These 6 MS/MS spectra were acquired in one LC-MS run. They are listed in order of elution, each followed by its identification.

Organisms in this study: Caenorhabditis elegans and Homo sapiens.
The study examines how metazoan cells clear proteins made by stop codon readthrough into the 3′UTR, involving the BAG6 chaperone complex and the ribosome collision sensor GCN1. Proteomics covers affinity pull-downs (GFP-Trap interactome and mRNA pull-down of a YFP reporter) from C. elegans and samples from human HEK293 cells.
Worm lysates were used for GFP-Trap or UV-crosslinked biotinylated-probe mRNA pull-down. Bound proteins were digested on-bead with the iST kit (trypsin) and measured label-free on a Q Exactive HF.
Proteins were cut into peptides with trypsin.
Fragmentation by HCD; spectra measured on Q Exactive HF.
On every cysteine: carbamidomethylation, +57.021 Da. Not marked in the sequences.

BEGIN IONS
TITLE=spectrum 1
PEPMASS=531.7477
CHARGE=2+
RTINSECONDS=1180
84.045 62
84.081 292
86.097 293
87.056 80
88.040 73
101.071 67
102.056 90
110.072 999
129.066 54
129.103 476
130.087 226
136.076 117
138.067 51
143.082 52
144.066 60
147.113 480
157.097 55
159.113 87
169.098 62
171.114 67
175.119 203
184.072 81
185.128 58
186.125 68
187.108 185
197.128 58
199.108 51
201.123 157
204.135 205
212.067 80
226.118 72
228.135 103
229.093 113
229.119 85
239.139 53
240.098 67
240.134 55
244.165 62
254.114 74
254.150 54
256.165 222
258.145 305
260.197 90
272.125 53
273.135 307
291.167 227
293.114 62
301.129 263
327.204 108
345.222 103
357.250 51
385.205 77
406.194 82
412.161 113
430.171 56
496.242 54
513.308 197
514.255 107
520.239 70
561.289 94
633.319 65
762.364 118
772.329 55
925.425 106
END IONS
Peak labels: imm E-H2O at 84.045, imm K-NH3 at 84.081, imm L/I at 86.097, imm N at 87.056, imm D at 88.040, imm E at 102.056, imm H at 110.072, y1-H2O+ at 129.103, y1-NH3+ at 130.087, imm Y at 136.076, y1+ at 147.113, y2-H2O+ at 186.125, y2-NH3+ at 187.108, y2+ at 204.135, internal LN at 228.135, a2+ at 273.135, y3+ at 291.167, internal YE at 293.114, b2+ at 301.129, y4+ at 406.194, b3-H2O+ at 412.161, b3+ at 430.171, y5+ at 520.239, y6+ at 633.319, y7+ at 762.364, b6+ at 772.329, y8+ at 925.425
Call: HYELNDSGK
P(correct): 99%
Also possible: none in contention
Error: +2.9 ppm
Backbone bonds with an ion: 8 of 8
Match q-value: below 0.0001
Protein's organism: Caenorhabditis elegans
Residues the ladder does not order: none

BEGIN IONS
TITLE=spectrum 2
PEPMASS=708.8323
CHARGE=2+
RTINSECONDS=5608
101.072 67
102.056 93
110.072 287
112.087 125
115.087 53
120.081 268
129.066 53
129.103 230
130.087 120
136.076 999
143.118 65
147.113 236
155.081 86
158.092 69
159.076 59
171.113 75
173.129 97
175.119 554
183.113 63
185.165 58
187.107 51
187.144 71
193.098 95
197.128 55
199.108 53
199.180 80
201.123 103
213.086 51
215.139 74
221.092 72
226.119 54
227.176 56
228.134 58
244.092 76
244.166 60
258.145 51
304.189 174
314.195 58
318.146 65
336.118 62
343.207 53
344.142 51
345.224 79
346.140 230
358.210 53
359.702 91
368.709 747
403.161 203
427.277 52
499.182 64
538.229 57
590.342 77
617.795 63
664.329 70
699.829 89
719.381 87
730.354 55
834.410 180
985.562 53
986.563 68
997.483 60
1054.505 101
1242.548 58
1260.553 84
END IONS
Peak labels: imm Q at 101.072, imm E at 102.056, imm R-NH3 at 112.087, imm Y at 136.076, a2+ at 155.081, y1-NH3+ at 158.092, y1+ at 175.119, internal YG-CO at 193.098, internal YG at 221.092, y2-NH3+ at 314.195, a3+ at 318.146, internal GYD at 336.118, b3+ at 346.140, y5-H2O++ at 359.702, y5++ at 368.709, b4+ at 403.161, y3-NH3+ at 427.277, internal YGYD at 499.182, y4-NH3+ at 590.342, y9++ at 617.795, precursor-H2O++ at 699.829, y5-NH3+ at 719.381, y6-NH3+ at 834.410, y7-NH3+ at 997.483, y8-NH3+ at 1054.505, b10+ at 1242.548
Call: [-17.0265]-QAYGYDEYLRR
P(correct): 99%
Also possible: none in contention
Error: +2.2 ppm
Backbone bonds with an ion: 5 of 10
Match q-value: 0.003
Protein's organism: Caenorhabditis elegans
Residues the ladder does not order: Q1-A2, Y5-D6, E7-R10

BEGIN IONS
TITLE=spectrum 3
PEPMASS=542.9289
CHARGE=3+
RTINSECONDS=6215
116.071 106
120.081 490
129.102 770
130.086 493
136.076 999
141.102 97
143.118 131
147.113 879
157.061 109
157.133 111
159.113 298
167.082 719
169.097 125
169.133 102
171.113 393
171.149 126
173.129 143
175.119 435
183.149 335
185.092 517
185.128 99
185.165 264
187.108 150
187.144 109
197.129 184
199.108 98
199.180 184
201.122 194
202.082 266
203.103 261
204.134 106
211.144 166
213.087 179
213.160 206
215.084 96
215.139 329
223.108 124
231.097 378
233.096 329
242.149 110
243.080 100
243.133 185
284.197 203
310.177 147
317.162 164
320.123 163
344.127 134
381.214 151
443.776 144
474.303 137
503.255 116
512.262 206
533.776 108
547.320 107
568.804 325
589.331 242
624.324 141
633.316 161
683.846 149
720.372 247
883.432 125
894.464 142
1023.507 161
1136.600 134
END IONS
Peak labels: y1-H2O+ at 129.102, y1-NH3+ at 130.086, imm Y at 136.076, y1+ at 147.113, a2+ at 233.096, b2-H2O+ at 243.080, y2+ at 310.177, b3-H2O+ at 344.127, y3+ at 381.214, y8-H2O++ at 503.255, y8++ at 512.262, y9++ at 568.804, y10-H2O++ at 624.324, y10++ at 633.316, y11++ at 683.846, y7+ at 894.464, y8+ at 1023.507, y9+ at 1136.600
Call: EMTELEELRDAYK
P(correct): 99%
Also possible: none in contention
Error: +2.6 ppm
Backbone bonds with an ion: 8 of 12
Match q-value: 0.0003
Protein's organism: Caenorhabditis elegans
Residues the ladder does not order: E1-M2, E7-D10

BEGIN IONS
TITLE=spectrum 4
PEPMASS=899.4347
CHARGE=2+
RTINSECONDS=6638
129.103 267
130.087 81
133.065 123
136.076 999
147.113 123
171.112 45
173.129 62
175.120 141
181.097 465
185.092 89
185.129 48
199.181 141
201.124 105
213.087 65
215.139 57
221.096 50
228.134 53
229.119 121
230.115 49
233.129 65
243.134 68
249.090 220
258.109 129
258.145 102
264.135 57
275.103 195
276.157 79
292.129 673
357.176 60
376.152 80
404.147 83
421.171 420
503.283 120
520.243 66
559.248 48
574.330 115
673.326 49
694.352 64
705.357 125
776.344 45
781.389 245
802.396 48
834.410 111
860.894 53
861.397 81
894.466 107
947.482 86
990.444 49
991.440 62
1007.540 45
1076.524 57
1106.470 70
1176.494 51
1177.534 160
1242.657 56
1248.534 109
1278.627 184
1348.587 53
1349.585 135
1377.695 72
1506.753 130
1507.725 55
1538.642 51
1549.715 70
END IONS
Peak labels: y1-H2O+ at 129.103, y1-NH3+ at 130.087, imm Y at 136.076, y1+ at 147.113, internal VT-CO at 173.129, internal VT at 201.124, internal EI-CO at 215.139, internal NI at 228.134, internal EV at 229.119, internal QE-CO at 230.115, internal EI at 243.134, internal QE at 258.109, y2-H2O+ at 258.145, a2+ at 264.135, b2-NH3+ at 275.103, y2+ at 276.157, b2+ at 292.129, internal QEV at 357.176, b3-NH3+ at 404.147, b3+ at 421.171, y4+ at 503.283, b4+ at 520.243, y5+ at 574.330, y6+ at 705.357, y7+ at 834.410, y8+ at 947.482, y9+ at 1076.524, y11+ at 1278.627, y12+ at 1377.695, y13+ at 1506.753
Call: YQEVTTEIEMANIEK
P(correct): 99%
Also possible: none in contention
Error: +2.6 ppm
Backbone bonds with an ion: 11 of 14
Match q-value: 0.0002
Protein's organism: Caenorhabditis elegans
Residues the ladder does not order: Y1-Q2, N12-I13

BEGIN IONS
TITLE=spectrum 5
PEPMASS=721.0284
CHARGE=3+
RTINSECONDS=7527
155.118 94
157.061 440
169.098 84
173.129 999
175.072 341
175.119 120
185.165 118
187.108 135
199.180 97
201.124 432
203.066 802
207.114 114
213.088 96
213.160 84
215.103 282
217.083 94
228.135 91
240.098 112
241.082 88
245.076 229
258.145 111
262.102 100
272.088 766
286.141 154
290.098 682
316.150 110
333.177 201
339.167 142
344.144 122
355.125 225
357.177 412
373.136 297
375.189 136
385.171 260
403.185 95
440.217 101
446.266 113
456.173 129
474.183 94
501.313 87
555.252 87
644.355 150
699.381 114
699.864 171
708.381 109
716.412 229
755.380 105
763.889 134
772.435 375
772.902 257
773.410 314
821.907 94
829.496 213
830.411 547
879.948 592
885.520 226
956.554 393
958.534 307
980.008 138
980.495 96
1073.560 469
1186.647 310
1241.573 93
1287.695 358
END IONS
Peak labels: internal SI-CO at 173.129, a2+ at 175.072, internal IV-CO at 185.165, internal VD-CO at 187.108, internal SI at 201.124, b2+ at 203.066, internal IV at 213.160, internal VD at 215.103, internal DE-CO at 217.083, internal IN at 228.135, internal DE at 245.076, y2-H2O+ at 258.145, a3+ at 262.102, b3-H2O+ at 272.088, b3+ at 290.098, y3-NH3+ at 316.150, y3+ at 333.177, internal EIN-H2O at 339.167, internal VDE at 344.144, internal DEQ-H2O at 355.125, internal EIN at 357.177, internal DEQ at 373.136, a4+ at 375.189, b4-H2O+ at 385.171, b4+ at 403.185, y4+ at 446.266, internal DEQT at 474.183, y11++ at 644.355, y6-NH3+ at 699.381, y12-NH3++ at 699.864, y12++ at 708.381, y6+ at 716.412, y13-H2O++ at 763.889, y13++ at 772.902, y13++ M+1 at 773.410, y14-NH3++ at 821.907, y7+ at 829.496, y14++ at 830.411, y15++ at 879.948, y8+ at 958.534, y17++ at 980.008, y9+ at 1073.560, y10+ at 1186.647, y11+ at 1287.695
Call: SDSIVDEQTLDEINRLGEK
P(correct): 99%
Also possible: none in contention
Error: +4.0 ppm
Backbone bonds with an ion: 14 of 18
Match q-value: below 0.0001
Protein's organism: Caenorhabditis elegans
Residues the ladder does not order: S1-D2, N14-R15, G17-K19

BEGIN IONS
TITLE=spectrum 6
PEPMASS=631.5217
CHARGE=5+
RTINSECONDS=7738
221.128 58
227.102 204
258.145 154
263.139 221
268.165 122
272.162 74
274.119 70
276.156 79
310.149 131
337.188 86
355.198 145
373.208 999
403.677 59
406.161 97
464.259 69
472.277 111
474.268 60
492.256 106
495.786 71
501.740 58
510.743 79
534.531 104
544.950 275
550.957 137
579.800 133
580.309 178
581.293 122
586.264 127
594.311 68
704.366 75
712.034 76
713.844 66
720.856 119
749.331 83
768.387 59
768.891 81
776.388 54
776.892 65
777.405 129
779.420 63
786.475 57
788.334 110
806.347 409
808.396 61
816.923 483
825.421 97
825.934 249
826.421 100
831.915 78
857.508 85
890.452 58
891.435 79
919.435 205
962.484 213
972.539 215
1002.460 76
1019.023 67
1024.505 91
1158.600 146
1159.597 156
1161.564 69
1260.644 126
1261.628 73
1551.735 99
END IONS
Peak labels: internal PE at 227.102, y2-H2O+ at 258.145, internal PLG at 268.165, internal GIT at 272.162, y2+ at 276.156, b3+ at 310.149, y3-H2O+ at 355.198, y3+ at 373.208, b7++ at 403.677, y4+ at 472.277, b9-H2O++ at 501.740, b9++ at 510.743, y14+++ at 544.950, b5+ at 586.264, y19+++ at 712.034, b6+ at 749.331, y13++ at 768.387, y13++ M+1 at 768.891, b7-H2O+ at 788.334, b7+ at 806.347, y14++ at 816.923, y15++ at 890.452, a8+ at 891.435, b8+ at 919.435, y17++ at 962.484, b9-H2O+ at 1002.460, y18++ at 1019.023
Call: AHTFEYGITPLGSFPEDNDRVVVHVPEK
P(correct): 99%
Also possible: none in contention
Error: +4.9 ppm
Backbone bonds with an ion: 14 of 27
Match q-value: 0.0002
Protein's organism: Caenorhabditis elegans
Residues the ladder does not order: A1-T3, F4-E5, G12-S13, E16-H24, E27-K28